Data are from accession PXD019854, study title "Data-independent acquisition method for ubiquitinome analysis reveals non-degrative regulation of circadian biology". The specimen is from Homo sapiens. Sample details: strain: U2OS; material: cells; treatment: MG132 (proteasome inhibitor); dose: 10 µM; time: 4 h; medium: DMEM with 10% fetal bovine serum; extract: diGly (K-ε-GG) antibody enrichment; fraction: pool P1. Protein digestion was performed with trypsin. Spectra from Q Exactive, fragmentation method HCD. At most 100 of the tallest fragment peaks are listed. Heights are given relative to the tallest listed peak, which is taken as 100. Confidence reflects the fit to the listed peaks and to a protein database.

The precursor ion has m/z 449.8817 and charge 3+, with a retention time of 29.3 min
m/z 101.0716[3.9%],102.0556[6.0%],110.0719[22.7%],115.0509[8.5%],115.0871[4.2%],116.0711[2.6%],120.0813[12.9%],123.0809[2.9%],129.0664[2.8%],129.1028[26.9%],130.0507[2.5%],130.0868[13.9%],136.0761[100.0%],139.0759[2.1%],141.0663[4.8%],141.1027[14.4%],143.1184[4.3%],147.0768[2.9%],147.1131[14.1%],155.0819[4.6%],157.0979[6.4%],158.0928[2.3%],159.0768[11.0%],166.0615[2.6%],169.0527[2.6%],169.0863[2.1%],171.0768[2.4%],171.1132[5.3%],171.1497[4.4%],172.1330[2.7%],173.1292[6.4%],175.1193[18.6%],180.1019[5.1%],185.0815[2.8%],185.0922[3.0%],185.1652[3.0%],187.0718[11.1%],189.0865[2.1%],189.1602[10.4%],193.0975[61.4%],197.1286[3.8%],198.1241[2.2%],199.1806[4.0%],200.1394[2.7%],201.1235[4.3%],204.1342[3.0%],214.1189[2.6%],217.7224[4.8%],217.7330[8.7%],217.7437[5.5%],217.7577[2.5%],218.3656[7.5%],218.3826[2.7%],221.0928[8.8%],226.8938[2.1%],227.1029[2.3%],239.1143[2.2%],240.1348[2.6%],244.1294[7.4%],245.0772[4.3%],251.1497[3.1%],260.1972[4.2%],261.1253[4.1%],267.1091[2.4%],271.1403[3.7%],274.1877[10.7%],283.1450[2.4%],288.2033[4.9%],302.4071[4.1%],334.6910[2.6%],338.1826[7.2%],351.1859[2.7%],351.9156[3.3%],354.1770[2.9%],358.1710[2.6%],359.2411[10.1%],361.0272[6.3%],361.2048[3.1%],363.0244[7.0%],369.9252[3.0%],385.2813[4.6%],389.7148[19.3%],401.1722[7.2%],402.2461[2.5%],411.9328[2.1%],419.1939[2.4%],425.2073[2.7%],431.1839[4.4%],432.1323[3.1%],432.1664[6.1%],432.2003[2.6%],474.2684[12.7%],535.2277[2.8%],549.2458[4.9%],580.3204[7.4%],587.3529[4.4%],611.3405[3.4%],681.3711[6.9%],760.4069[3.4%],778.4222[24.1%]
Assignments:
- y1 +R, 175.1193
- y2 +Y, 338.1826
- y3 +K(gg), 580.3204
- y4 +T, 681.3711
- y5 +P, 778.4222
- y5²⁺, 389.7148
- b2 +GY, 221.0928
- y1-NH3, 158.0928
- y5-H2O, 760.4069
- a2, 193.0975
- imm. E, 102.0556
- imm. Y, 136.0761
Matches:
- GYGEYPTK(gg)YR (prob. 98%)
Calculated monoisotopic mass: 1346.6255 Da; Mass error: -1.7 ppm; Matched intensity: 37%